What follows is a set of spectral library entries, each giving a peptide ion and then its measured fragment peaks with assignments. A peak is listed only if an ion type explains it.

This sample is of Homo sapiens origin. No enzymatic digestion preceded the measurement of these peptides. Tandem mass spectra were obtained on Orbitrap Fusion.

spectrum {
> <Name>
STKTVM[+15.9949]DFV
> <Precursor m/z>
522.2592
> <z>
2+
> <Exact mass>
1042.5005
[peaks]
Mz=118.086 | height=1208 | ion=y(1) / Mz=120.081 | height=10000 | ion=immonium F / Mz=161.092 | height=1326 | ion=a(2) /
Mz=189.087 | height=1533 | ion=b(2) / Mz=235.108 | height=1797 | ion=internal DF-CO / Mz=247.112 | height=231 | ion=internal VM[+15.9949] /
Mz=263.070 | height=1268 | ion=internal M[+15.9949]D / Mz=263.103 | height=237 | ion=internal DF / Mz=265.155 | height=736 | ion=y(2) /
Mz=317.183 | height=544 | ion=b(3) / Mz=348.161 | height=226 | ion=internal TVM[+15.9949] / Mz=362.139 | height=449 | ion=internal VM[+15.9949]D /
Mz=381.180 | height=588 | ion=b(7)-H2O++ / Mz=400.221 | height=779 | ion=b(4)-H2O / Mz=410.141 | height=599 | ion=internal M[+15.9949]DF /
Mz=418.229 | height=1116 | ion=b(4) / Mz=463.190 | height=724 | ion=internal TVM[+15.9949]D / Mz=476.256 | height=254 | ion=internal KTVM[+15.9949] /
Mz=489.302 | height=248 | ion=a(5) / Mz=499.289 | height=1807 | ion=b(5)-H2O / Mz=517.300 | height=1194 | ion=b(5) /
Mz=600.339 | height=1389 | ion=b(6)-CH4SO / Mz=664.338 | height=742 | ion=b(6) / Mz=715.363 | height=1766 | ion=b(7)-CH4SO /
Mz=761.352 | height=947 | ion=b(7)-H2O / Mz=779.364 | height=6279 | ion=b(7) / Mz=791.432 | height=511 | ion=y(7)-CH4SO /
Mz=855.436 | height=294 | ion=y(7) / Mz=862.428 | height=295 | ion=b(8)-CH4SO / Mz=926.433 | height=302 | ion=b(8)
}
ID confidence: firm